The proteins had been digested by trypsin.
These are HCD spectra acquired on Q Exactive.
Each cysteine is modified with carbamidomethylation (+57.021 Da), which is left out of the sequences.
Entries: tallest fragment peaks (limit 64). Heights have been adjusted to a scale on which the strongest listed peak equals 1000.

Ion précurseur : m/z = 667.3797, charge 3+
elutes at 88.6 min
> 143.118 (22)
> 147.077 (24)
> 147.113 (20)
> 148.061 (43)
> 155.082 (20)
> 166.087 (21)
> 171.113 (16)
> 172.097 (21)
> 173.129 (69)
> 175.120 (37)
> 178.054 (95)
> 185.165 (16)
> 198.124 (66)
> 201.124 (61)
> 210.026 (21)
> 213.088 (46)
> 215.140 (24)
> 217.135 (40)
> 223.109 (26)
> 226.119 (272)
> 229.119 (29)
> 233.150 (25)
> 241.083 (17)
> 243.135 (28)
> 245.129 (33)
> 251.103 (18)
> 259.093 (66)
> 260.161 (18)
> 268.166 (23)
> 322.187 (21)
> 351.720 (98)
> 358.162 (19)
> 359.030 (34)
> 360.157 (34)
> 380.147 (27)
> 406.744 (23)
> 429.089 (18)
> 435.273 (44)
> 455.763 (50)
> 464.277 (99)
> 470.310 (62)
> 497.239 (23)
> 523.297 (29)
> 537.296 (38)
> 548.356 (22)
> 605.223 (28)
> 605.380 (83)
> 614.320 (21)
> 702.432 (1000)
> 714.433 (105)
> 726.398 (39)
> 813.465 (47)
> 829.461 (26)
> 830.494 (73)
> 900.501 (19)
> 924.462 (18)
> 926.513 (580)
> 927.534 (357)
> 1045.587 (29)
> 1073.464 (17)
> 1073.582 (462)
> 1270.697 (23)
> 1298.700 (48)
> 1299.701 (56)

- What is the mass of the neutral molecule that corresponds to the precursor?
  It comes to 1999.117 Da, via (m/z − 1.00728) × 3.

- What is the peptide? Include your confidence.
  - SLIRPFPDFPQPGILFR [very strong, 99%]

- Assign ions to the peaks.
  y6 at 702.432, b8 at 926.513, b9 at 1073.582, PQ internal at 226.119, b6 at 714.433, y8^2+ at 464.277, y6^2+ at 351.720, y5 at 605.380, y7 at 830.494, a2 at 173.129, PQ-28 internal at 198.124, b4 at 470.310, b2 at 201.124, b11 isotope at 1299.701, y8-17^2+ at 455.763, b11 at 1298.700, y7-17 at 813.465, PD internal at 213.088, y3 at 435.273, PF-28 internal at 217.135, b9^2+ at 537.296, y1 at 175.120, FPD internal at 360.157, PF internal at 245.129, a9 at 1045.587, a11 at 1270.697, PGI internal at 268.166, y4 at 548.356, GI-28 internal at 143.118, y2 at 322.187, PG internal at 155.082, y15^2+ at 900.501, GI internal at 171.113

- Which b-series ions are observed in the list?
  b2, b4, b6, b8, b9 and b11.

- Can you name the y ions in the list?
  y1, y2, y3, y4, y5, y6, y7, y8 and y15.